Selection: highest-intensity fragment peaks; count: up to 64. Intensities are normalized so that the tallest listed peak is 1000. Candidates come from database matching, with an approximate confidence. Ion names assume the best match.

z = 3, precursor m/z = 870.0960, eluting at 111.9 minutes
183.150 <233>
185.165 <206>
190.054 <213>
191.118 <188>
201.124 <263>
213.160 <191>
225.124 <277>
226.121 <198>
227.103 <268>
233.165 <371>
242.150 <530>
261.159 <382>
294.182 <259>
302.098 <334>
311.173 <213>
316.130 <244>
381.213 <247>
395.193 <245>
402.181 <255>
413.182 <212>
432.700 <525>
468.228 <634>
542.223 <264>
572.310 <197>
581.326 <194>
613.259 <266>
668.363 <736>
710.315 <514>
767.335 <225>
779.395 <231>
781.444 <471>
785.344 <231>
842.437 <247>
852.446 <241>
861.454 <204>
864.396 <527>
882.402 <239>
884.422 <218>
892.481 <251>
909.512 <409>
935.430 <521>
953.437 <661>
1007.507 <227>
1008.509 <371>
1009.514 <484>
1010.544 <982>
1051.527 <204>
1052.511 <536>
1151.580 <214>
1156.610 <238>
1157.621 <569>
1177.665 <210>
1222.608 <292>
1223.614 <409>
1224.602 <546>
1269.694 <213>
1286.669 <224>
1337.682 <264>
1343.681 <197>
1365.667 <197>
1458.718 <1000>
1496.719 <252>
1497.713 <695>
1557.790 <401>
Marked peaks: 294.18 is y2+, 381.21 is y3+, 581.33 is y5+, 668.36 is y6+, 781.44 is y7+, 909.51 is y8+, 1010.54 is y9+, 1157.62 is y10+, 1286.67 is y11+, 1343.68 is y12+, 395.19 is b4+, 710.32 is b6+, 882.40 is b8+, 953.44 is b9+, 1052.51 is b10+, 1151.58 is b11+, 892.48 is y8-NH3+, 864.40 is b8-H2O+, 935.43 is b9-H2O+, 413.18 is int PEW, 542.22 is int PEWE, 613.26 is int PEWEA
First choice: PAPEWEATAVVNGEFTQLSLSSFK (90%)
PTMs: none | Chemical formula: C119H178N28O38 | Calculated mass: 2607.2857 Da | Mass error: -7.5 ppm | Matched intensity: 40% | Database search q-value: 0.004 | Neutral mass: 2607.266 Da

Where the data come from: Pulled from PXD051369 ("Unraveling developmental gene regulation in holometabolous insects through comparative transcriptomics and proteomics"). Organism of origin: Bombyx mori. Conditions of this sample: material: whole animal; time: pupa, day 3 post-pupation; stage: pupa. Enzyme used for proteolysis: trypsin. Fragmentation was carried out by HCD, with Orbitrap Exploris 480 as the instrument.